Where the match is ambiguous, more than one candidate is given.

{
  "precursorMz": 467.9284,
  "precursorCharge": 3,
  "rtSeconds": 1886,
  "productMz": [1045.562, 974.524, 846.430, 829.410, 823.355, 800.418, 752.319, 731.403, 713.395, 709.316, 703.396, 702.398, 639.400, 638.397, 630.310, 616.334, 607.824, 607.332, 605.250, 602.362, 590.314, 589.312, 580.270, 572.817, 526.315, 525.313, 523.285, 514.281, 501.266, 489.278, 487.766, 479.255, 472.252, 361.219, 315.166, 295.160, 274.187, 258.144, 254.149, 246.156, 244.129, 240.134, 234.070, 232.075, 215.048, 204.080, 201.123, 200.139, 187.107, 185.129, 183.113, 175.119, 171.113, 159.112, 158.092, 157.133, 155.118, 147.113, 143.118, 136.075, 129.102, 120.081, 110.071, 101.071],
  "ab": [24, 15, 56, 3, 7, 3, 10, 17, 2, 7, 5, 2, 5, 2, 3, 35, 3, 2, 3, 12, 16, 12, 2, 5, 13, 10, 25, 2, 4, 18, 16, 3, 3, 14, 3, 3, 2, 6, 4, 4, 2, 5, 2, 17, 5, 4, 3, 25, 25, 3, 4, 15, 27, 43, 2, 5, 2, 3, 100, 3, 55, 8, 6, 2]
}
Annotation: 175.119 -> y1 +R; 274.187 -> y2 +V; 361.219 -> y3 +S; 489.278 -> y4 +Q; 602.362 -> y5 +L; 731.403 -> y6 +E; 846.430 -> y7 +D; 974.524 -> y8 +K; 487.766 -> y8++; 1045.562 -> y9 +A; 523.285 -> y9++; 572.817 -> y10++ +V; 616.334 -> y11++ +S; 171.113 -> b2 +AV; 258.144 -> b3 +S; 800.418 -> b8; 158.092 -> y1-NH3; 472.252 -> y4-NH3; 713.395 -> y6-H2O; 829.410 -> y7-NH3; 479.255 -> y8-NH3++; 514.281 -> y9-H2O++; 607.332 -> y11-H2O++; 607.824 -> y11-NH3++; 240.134 -> b3-H2O; 143.118 -> a2; 159.112 -> int VS-CO; 187.107 -> int VS; 200.139 -> int AK; 244.129 -> int KD; 315.166 -> int AKD; 101.071 -> Q immonium
Best hit: AVSVAKDELQSVR
Confidence: very strong
Chemical formula: C59H104N18O21
Calculated monoisotopic mass: 1400.7623 Da
Precursor error: +0.7 ppm
Backbone bonds with an ion: 11 of 12
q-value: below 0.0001
Source protein: Ribosome-recycling factor (frr, A0A9R0NTW1)
Species: Amycolatopsis mediterranei
Neutral mass: 1400.763 Da
Order not fixed by the main ion series: A1-V2

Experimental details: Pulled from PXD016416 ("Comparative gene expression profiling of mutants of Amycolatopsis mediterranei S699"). Species: Amycolatopsis mediterranei S699. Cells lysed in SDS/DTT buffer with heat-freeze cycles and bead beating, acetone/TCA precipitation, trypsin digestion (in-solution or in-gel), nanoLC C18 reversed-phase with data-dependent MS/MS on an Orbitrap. Sample details: material: cells. Digestion protease: trypsin. Instrument: Q Exactive.